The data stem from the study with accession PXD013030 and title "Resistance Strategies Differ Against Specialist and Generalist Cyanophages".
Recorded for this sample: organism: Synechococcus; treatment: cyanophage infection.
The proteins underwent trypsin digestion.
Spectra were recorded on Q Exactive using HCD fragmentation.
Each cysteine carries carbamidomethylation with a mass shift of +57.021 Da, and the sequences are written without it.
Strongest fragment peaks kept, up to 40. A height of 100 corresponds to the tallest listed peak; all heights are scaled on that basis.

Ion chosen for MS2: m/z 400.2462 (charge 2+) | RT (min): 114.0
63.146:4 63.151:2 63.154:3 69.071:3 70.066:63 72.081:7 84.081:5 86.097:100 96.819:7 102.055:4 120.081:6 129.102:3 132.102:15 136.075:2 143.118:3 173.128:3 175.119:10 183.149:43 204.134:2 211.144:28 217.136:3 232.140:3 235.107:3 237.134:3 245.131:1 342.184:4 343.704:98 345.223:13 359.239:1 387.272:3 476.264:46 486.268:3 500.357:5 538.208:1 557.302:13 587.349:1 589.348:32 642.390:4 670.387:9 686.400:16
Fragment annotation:
70.066 → imm. P
86.097 → imm. L/I
175.119 → y1
183.149 → a2
211.144 → b2
217.136 → int LM-CO
232.140 → y2
245.131 → int LM
342.184 → int PLM
343.704 → y6 2+
345.223 → y3
476.264 → y4
589.348 → y5
686.400 → y6
Proposed peptide: IPLMIGR (confidence 0.99)
Mods: none; Molecular formula: C36H66N10O8S; Intensity explained: 80%; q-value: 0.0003; Residues the ladder does not order: none